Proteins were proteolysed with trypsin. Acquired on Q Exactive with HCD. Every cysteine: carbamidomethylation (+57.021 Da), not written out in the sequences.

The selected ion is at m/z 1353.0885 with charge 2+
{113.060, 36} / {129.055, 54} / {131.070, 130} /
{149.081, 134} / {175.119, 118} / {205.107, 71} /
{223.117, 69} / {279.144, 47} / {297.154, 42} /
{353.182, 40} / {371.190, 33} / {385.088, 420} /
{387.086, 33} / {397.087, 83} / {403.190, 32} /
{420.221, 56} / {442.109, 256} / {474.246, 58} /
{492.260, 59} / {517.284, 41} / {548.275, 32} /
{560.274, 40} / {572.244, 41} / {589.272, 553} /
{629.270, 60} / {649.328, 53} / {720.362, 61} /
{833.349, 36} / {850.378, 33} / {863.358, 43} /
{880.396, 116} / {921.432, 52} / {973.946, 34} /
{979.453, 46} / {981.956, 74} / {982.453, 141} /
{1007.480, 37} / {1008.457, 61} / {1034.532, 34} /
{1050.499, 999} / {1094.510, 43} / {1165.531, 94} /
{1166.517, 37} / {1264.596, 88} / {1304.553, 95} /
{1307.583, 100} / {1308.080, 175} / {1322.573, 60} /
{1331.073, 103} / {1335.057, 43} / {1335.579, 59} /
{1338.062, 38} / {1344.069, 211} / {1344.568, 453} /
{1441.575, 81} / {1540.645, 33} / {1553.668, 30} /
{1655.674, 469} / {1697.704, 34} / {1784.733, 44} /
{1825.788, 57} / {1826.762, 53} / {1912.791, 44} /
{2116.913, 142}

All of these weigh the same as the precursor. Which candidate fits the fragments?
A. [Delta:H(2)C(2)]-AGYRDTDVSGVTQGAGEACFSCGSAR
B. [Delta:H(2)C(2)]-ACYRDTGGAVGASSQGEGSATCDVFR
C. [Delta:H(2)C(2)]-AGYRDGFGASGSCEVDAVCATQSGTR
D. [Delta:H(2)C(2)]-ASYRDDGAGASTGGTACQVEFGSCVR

The answer is [Delta:H(2)C(2)]-AGYRDGFGASGSCEVDAVCATQSGTR, option C. b and y ions matched in the spectrum: 5 for A, 2 for B, 25 for C and 2 for D.

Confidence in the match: 90%
Identified fragments:
y10: 1050.499
b5: 589.272
b16: 1655.674
prec-NH3^2: 1344.568
prec-H2O^2: 1344.069
y21: 2116.913
y1: 175.119
y8: 880.396
y25^2: 1304.553
y11: 1165.531
y12: 1264.596
b14: 1441.575
y7: 720.362
b10: 1008.457
b6-NH3: 629.270
b4: 474.246
b18: 1825.788
y4: 420.221
y6: 649.328
b9: 921.432
y9: 979.453
y19: 1912.791
y17: 1784.733
y8-NH3: 863.358
b5-NH3: 572.244
b8-NH3: 833.349
y16: 1697.704
b8: 850.378
b15: 1540.645
y5: 548.275
y4-NH3: 403.190
y14: 1553.668